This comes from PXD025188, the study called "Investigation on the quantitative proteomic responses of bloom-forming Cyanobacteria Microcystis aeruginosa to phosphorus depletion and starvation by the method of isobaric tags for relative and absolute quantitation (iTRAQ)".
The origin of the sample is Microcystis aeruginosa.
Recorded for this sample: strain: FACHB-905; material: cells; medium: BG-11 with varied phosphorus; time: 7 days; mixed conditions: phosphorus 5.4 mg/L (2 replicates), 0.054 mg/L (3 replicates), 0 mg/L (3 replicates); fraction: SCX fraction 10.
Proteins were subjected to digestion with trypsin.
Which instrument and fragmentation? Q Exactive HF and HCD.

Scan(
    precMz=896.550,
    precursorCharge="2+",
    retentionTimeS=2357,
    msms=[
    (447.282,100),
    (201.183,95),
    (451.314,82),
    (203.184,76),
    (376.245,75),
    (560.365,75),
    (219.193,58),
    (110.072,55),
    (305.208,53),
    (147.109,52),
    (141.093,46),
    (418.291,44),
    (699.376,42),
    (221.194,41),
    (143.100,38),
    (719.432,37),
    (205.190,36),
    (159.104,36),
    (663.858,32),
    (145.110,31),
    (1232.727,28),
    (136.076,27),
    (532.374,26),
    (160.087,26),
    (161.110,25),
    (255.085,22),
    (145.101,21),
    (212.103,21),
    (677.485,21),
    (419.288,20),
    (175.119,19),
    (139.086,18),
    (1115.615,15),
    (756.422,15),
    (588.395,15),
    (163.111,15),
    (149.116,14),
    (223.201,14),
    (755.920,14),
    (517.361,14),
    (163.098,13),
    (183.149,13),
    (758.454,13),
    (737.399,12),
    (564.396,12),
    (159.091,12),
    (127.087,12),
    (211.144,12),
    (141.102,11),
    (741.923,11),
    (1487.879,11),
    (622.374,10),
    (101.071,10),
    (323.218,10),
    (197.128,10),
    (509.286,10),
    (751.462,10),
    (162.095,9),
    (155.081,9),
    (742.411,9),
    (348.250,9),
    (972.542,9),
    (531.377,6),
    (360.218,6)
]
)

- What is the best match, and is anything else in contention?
  [iTRAQ8plex]-AALPTIEDLIK[iTRAQ8plex]
Estimated probability: 99%

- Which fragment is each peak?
  tag ion = 305.21 | a1+ = 348.25 | b1+ = 376.25 | a2+ = 419.29 | b2+ = 447.28 | y1+ = 451.31 | a3+ = 532.37 | b3+ = 560.37 | y2+ = 564.40 | y3+ = 677.49 | b8+ = 1115.62 | y8+ = 1232.73

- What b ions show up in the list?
  b1, b2, b3 and b8.